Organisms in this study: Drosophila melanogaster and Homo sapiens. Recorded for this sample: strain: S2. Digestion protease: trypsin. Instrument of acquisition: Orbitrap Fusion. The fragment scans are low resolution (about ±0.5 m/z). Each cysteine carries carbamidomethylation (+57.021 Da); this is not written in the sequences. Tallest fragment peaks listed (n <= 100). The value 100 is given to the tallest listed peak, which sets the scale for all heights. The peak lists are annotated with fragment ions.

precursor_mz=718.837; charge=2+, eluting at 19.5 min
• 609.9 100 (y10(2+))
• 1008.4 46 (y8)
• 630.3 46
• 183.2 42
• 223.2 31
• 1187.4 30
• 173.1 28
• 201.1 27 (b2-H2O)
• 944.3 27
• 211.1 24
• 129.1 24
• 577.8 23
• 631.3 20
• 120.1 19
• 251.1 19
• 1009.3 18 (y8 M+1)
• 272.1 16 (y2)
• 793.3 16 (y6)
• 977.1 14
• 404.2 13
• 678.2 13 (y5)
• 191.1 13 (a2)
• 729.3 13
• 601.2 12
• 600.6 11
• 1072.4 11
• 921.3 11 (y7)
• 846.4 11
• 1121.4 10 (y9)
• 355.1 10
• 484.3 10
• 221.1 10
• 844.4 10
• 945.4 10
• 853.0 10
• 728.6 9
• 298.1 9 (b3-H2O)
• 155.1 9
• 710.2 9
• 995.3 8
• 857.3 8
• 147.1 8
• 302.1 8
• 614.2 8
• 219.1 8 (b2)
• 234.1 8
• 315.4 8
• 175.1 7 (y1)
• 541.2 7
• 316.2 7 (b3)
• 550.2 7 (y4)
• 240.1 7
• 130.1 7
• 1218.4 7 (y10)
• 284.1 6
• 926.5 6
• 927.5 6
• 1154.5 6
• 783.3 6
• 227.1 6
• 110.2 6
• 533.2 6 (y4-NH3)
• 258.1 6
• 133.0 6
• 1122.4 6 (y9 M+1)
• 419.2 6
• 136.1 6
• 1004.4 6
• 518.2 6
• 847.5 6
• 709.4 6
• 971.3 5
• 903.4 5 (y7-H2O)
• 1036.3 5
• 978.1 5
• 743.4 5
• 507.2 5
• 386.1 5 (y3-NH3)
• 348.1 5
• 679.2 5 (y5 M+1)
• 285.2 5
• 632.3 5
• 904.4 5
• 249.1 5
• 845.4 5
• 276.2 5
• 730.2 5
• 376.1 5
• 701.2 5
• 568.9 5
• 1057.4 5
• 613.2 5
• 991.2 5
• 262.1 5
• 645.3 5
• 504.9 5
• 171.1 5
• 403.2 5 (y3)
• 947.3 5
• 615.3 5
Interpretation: FAPLSQDQM[Oxidation]MPR (about even); alternatively FAPLSQDQMM[Oxidation]PR (less likely)
Observed mass: 1435.659 Da